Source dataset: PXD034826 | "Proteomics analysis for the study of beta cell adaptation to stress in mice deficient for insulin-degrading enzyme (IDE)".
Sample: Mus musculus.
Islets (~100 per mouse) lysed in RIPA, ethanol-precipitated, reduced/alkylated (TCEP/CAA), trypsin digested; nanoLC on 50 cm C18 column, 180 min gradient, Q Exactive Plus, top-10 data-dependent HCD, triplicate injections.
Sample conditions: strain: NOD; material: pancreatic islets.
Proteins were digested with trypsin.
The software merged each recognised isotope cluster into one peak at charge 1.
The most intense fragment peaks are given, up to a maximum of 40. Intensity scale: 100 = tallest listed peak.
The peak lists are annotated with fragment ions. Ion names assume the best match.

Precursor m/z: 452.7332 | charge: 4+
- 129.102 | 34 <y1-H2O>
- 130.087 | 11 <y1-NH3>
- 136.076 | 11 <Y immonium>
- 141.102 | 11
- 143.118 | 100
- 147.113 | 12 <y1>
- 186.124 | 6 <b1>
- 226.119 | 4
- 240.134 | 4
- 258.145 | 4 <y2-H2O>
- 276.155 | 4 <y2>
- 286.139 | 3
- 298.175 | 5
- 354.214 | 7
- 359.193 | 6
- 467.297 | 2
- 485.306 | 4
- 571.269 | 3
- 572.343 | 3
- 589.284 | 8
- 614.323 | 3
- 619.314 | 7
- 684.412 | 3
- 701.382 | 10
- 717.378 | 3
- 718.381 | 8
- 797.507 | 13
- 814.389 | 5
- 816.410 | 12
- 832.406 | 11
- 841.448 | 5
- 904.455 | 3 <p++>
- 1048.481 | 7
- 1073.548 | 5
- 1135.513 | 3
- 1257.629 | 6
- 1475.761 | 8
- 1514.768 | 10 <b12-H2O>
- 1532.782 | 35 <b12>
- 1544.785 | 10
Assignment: [Carbamidomethyl]-KVIDQQNGLYRC[Carbamidomethyl]EK
Probability: 35%
Neutral mass: 1806.904 Da